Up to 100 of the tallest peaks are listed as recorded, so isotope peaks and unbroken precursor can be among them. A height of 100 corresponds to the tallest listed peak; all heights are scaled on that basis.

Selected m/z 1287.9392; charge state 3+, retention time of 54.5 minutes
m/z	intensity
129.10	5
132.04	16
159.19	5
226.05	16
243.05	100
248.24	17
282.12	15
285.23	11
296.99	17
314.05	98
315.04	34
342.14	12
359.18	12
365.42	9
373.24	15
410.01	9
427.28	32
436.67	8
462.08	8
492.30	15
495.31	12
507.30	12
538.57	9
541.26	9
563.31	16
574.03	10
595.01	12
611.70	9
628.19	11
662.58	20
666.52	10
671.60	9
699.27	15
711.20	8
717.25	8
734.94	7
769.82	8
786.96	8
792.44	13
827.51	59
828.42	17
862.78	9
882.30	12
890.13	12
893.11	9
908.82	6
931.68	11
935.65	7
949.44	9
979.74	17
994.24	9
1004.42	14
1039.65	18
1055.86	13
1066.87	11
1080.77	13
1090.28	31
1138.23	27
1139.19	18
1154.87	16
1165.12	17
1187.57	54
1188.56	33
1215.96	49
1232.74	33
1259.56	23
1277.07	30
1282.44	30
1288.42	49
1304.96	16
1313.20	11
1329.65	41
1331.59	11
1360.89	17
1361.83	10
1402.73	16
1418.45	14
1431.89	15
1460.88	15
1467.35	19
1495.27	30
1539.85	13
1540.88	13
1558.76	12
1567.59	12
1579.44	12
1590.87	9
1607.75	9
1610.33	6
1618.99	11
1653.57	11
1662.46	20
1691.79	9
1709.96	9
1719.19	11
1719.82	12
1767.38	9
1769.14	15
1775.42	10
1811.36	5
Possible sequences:
1. NQALNSTNGELNTDDPTAGHSNAPIAAPAEVEVADETK | very strong, 99%
Precursor mass error: +0.5 ppm
Intensity explained: 32%
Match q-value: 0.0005
Order not fixed by the main ion series: N1-Q2, N8-L11, N12-D15, P16-A23, P24-I25, P28-V33, D35-E36, T37-K38
Fragment assignments: y2 at 248.24, y4 at 492.30, y5 at 563.31, y5(2+) at 282.12, y11 at 1187.57, y13 at 1329.65, y15 at 1539.85, y23(2+) at 1138.23, y27(2+) at 1360.89, y31(2+) at 1567.59, b2 at 243.05, b3 at 314.05, b4 at 427.28, b5 at 541.26, b6 at 628.19, y1-H2O at 129.10, y3-H2O at 359.18, y8-H2O(2+) at 436.67, b2-NH3 at 226.05, y11 iso1 at 1188.56, y15 iso1 at 1540.88

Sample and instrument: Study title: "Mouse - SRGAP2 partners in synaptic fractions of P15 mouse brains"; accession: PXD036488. The sample material stems from Mus musculus. Conditions of this sample: strain: Swiss; material: brain synaptic membrane fraction; time: postnatal day 15; extract: co-immunoprecipitation, on-bead tryptic digest. Peptides were generated by digestion with trypsin. Acquired on Orbitrap Fusion with HCD. The fragment scans are low resolution (about ±0.5 m/z).